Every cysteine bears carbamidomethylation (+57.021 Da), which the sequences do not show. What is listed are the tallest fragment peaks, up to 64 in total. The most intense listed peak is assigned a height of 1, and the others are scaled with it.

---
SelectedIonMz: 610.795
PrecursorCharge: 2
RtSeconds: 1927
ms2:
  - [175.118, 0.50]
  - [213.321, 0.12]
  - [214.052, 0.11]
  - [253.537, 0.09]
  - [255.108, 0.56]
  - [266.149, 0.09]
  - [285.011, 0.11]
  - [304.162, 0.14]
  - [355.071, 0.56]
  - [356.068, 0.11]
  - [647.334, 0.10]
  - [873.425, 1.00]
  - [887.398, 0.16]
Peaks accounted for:
y(1) +R: 175.118
y(2) +E: 304.162
y(5) +LTE: 647.334
y(7) +PE: 873.425
Best match: VTM[Oxidation]PELTEER (90%)
Modified residues: oxidation on M3; Formula: C50H85N13O20S; Theoretical neutral mass: 1219.5755 Da; Observed mass: 1219.575 Da; Stretches of unproven order: V1-M3, P4-E5, L6-E8

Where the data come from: Sampled organism(s): Microbacterium sp. LEw-1055. Sample conditions: strain: Viu22. Proteolytic enzyme: trypsin. Run on Q Exactive HF.